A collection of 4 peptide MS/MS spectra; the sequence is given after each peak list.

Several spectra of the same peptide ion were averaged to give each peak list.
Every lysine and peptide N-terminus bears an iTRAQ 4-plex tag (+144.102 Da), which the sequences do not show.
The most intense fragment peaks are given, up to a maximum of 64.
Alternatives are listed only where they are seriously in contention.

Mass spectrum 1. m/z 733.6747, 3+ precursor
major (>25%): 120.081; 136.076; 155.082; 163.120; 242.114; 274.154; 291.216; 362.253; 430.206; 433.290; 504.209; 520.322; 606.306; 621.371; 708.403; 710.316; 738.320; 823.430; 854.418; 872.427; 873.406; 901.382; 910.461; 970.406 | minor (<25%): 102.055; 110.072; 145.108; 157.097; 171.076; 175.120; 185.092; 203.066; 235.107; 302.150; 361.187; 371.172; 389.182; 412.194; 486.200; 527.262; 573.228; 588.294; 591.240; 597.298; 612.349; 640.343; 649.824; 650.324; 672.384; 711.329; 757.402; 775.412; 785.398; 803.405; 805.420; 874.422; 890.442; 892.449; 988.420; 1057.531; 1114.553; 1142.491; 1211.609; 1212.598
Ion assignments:
| m/z | ion |
|---|---|
| 291.216 | y1 +K |
| 362.253 | y2 +A |
| 433.290 | y3 +A |
| 520.322 | y4 +S |
| 621.371 | y5 +T |
| 708.403 | y6 +S |
| 823.430 | y7 +D |
| 910.461 | y8 +S |
| 1057.531 | y9 +F |
| 1114.553 | y10 +G |
| 1211.609 | y11 +P |
| 606.306 | y11++ |
| 649.824 | y12++ +S |
| 274.154 | b1 +E |
| 361.187 | b2 +S |
| 738.320 | b5 +S[+79.9663]PL |
| 901.382 | b6 +Y |
| 988.420 | b7 +S |
| 1142.491 | b9 +PG |
| 805.420 | y7-H2O |
| 892.449 | y8-H2O |
| 597.298 | y11-H2O++ |
| 430.206 | b3-H3PO4 |
| 527.262 | b4-H3PO4 |
| 640.343 | b5-H3PO4 |
| 803.405 | b6-H3PO4 |
| 890.442 | b7-H3PO4 |
| 970.406 | b7-H2O |
| 710.316 | a5 |
| 155.082 | int(PG) |
| 157.097 | int(SP-CO) |
| 185.092 | int(SP) |
| 203.066 | int(SD) |
| 235.107 | int(FS) |
| 242.114 | int(SPG) |
| 302.150 | int(PGF) |
| 389.182 | int(SPGF) |
| 504.209 | int(PGFSD) |
| 591.240 | int(PGFSDS) |
| 102.055 | immonium E |
| 120.081 | immonium F |
| 136.076 | immonium Y |
| 145.108 | intact tag |
| 650.324 | y12++ isotope |
| 711.329 | a5 isotope |
| 1212.598 | y11 isotope |
Peptide: ESS[+79.9663]PLYSPGFSDSTSAAK
Probability: 98%
Calculated mass: 2198.0024 Da
Backbone bonds with an ion: 15 of 17
Protein's organism: Mus musculus
Order not shown by the fragments: S3-L5

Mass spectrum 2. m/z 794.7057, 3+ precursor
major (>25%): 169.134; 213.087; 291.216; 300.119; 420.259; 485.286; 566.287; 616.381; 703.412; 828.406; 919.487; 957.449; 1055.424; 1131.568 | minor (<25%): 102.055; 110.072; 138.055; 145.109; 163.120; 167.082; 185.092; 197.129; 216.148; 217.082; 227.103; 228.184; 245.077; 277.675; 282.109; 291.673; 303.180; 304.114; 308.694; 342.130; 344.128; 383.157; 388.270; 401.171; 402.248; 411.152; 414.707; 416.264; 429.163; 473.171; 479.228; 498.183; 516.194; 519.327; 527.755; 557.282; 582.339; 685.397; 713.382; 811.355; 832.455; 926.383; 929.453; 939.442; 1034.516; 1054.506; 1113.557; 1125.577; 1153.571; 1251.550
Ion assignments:
| m/z | ion |
|---|---|
| 291.216 | y1 +K |
| 420.259 | y2 +E |
| 519.327 | y3 +V |
| 616.381 | y4 +P |
| 308.694 | y4++ |
| 703.412 | y5 +S |
| 832.455 | y6 +E |
| 919.487 | y7 +S |
| 1034.516 | y8 +D |
| 1131.568 | y9 +P |
| 566.287 | y9++ |
| 216.148 | b1 +A |
| 303.180 | b2 +S |
| 416.264 | b3 +L |
| 811.355 | b6 +S[+79.9663]PM |
| 926.383 | b7 +D |
| 1055.424 | b8 +E |
| 1251.550 | b10 +PV |
| 402.248 | y2-H2O |
| 685.397 | y5-H2O |
| 1113.557 | y9-H2O |
| 557.282 | y9-H2O++ |
| 485.286 | b4-H3PO4 |
| 582.339 | b5-H3PO4 |
| 713.382 | b6-H3PO4 |
| 828.406 | b7-H3PO4 |
| 957.449 | b8-H3PO4 |
| 1054.506 | b9-H3PO4 |
| 1153.571 | b10-H3PO4 |
| 388.270 | a3 |
| 167.082 | int(SP-H2O) |
| 169.134 | int(PV-CO) |
| 185.092 | int(SP) |
| 197.129 | int(PV) |
| 213.087 | int(PD) |
| 217.082 | int(SE) |
| 227.103 | int(EP) |
| 245.077 | int(DE) |
| 282.109 | int(PDS-H2O) |
| 300.119 | int(PDS) |
| 304.114 | int(SES) |
| 342.130 | int(DEP) |
| 344.128 | int(PMD) |
| 401.171 | int(SESP) |
| 429.163 | int(PDSE) |
| 473.171 | int(PMDE) |
| 516.194 | int(PDSES) |
| 102.055 | immonium E |
| 145.109 | intact tag |
Peptide: ASLS[+79.9663]PMDEPVPDSESPVEK
Probability: 99%
Calculated mass: 2381.0953 Da
Backbone bonds with an ion: 15 of 18
Protein's organism: Mus musculus
Order not shown by the fragments: S4-M6, P9-V10

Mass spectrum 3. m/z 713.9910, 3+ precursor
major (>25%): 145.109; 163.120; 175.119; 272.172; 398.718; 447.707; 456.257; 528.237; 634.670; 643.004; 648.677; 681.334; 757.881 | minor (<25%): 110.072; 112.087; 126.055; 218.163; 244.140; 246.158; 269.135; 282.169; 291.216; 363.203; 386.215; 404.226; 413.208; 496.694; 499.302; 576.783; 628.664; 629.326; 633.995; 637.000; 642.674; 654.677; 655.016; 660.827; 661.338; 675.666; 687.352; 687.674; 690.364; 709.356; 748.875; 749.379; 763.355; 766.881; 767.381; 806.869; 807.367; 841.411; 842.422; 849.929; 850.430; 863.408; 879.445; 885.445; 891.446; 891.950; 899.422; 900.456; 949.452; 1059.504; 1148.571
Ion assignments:
| m/z | ion |
|---|---|
| 175.119 | y1 +R |
| 272.172 | y2 +P |
| 456.257 | y4 +PS |
| 806.869 | y14++ |
| 282.169 | b1 +H |
| 413.208 | b2 +M |
| 528.237 | b3 +D |
| 576.783 | y10-H3PO4++ |
| 660.827 | y12-H3PO4++ |
| 709.356 | y13-H3PO4++ |
| 757.881 | y14-H3PO4++ |
| 363.203 | int(PPPA) |
| 110.072 | immonium H |
| 112.087 | immonium R-NH3 |
| 145.109 | intact tag |
| 661.338 | y12-H3PO4++ isotope |
| 807.367 | y14++ isotope |
Peptide: HMDPPPAPMQDRS[+79.9663]PSPR
Probability: 90%
Also possible: HMDPPPAPMQDRSPS[+79.9663]PR (5%)
Too few site-determining ions to place the modification firmly.
Calculated mass: 2138.9513 Da
Backbone bonds with an ion: 6 of 16
Protein's organism: Mus musculus
Order not shown by the fragments: P4-S13, P14-S15

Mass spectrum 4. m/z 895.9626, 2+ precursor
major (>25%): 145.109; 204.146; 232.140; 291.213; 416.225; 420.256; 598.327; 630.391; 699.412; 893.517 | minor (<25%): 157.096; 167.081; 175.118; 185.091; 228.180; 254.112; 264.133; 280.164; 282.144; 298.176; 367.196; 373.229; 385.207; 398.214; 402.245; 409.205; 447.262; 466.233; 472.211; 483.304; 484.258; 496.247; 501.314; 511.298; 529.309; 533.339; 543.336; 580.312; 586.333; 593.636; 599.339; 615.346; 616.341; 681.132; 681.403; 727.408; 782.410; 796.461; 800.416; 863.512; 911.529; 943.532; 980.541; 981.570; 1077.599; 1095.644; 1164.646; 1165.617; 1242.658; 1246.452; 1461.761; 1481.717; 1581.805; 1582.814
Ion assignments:
| m/z | ion |
|---|---|
| 291.213 | y1 +K |
| 420.256 | y2 +E |
| 533.339 | y3 +I |
| 630.391 | y4 +P |
| 496.247 | y7++ +PPS[+79.9663] |
| 232.140 | b1 +S |
| 416.225 | b3 +PS |
| 529.309 | b4 +L |
| 616.341 | b5 +S |
| 800.416 | b7 +PS |
| 402.245 | y2-H2O |
| 699.412 | y5-H3PO4 |
| 796.461 | y6-H3PO4 |
| 893.517 | y7-H3PO4 |
| 447.262 | y7-H3PO4++ |
| 980.541 | y8-H3PO4 |
| 1077.599 | y9-H3PO4 |
| 398.214 | b3-H2O |
| 511.298 | b4-H2O |
| 598.327 | b5-H2O |
| 782.410 | b7-H2O |
| 204.146 | a1 |
| 501.314 | a4 |
| 157.096 | int(PS-CO) |
| 167.081 | int(PS-H2O) |
| 185.091 | int(PS) |
| 264.133 | int(PSP-H2O) |
| 280.164 | int(PSL-H2O) |
| 282.144 | int(PSP) |
| 298.176 | int(PSL) |
| 385.207 | int(PSLS) |
| 145.109 | intact tag |
| 599.339 | b5-H2O isotope |
Peptide: SPSLSPSPPS[+79.9663]PIEK
Probability: 99%
Calculated mass: 1789.9107 Da
Backbone bonds with an ion: 9 of 13
Protein's organism: Mus musculus
Order not shown by the fragments: P2-S3, P6-S7, P8-S10

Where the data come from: The sample was prepared from Mus musculus. The peptide ions were fragmented by HCD.